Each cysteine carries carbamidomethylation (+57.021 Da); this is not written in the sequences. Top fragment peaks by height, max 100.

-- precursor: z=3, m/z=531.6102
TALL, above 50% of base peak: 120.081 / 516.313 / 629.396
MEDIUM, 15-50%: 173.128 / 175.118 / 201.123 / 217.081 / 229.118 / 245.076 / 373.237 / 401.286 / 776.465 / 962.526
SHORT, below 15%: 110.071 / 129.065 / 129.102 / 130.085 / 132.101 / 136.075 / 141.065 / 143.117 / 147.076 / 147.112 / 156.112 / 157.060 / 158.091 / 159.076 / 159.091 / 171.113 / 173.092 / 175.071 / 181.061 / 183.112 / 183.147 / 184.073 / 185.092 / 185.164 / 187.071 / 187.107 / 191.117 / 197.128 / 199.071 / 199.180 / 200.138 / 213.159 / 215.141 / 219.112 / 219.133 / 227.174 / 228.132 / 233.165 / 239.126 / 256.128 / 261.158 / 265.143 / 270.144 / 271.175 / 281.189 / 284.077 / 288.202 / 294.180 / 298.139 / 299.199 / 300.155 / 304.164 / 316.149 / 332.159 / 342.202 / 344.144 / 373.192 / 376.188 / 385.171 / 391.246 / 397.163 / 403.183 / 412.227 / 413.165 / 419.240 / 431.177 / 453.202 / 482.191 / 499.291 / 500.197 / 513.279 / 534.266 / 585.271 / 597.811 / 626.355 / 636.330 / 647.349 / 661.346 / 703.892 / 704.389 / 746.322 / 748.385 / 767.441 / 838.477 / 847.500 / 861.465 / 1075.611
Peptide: DEVSSLDAFLDLIR, probability 0.99
PTMs: none | Formula: C70H113N17O25 | Calculated monoisotopic mass: 1591.8094 Da | Precursor mass error: -0.4 ppm | Explained intensity: 69% | Bonds covered: 12 of 13 | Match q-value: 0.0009 | Neutral mass: 1591.809 Da | Cleavage: one end was not made by the enzyme | Order taken from the database: D1-E2
Annotation:
* 120.081 = immonium F
* 147.076 = SS-CO internal
* 157.060 = SS-H2O internal
* 158.091 = y1-NH3
* 159.076 = DA-CO internal
* 173.128 = SL-CO internal
* 175.071 = SS internal
* 175.118 = y1
* 183.112 = SL-H2O internal
* 187.071 = DA internal
* 187.107 = VS internal
* 191.117 = AF-CO internal
* 199.180 = LI-CO internal
* 201.123 = SL internal
* 217.081 = a2
* 219.112 = AF internal
* 227.174 = LI internal
* 229.118 = EV internal
* 233.165 = FL-CO internal
* 245.076 = b2
* 261.158 = FL internal
* 271.175 = y2-NH3
* 288.202 = y2
* 300.155 = LDA internal
* 316.149 = a3
* 342.202 = LDL internal
* 344.144 = b3
* 376.188 = FLD internal
* 401.286 = y3
* 403.183 = a4
* 413.165 = b4-H2O
* 431.177 = b4
* 499.291 = y4-NH3
* 500.197 = b5-H2O
* 516.313 = y4
* 629.396 = y5
* 746.322 = b7
* 776.465 = y6
* 847.500 = y7
* 962.526 = y8
* 1075.611 = y9

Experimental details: This one is from Mus musculus. Recorded for this sample: genotype: wild type. Proteins were subjected to digestion with trypsin. Recorded with HCD fragmentation (instrument: Q Exactive Plus).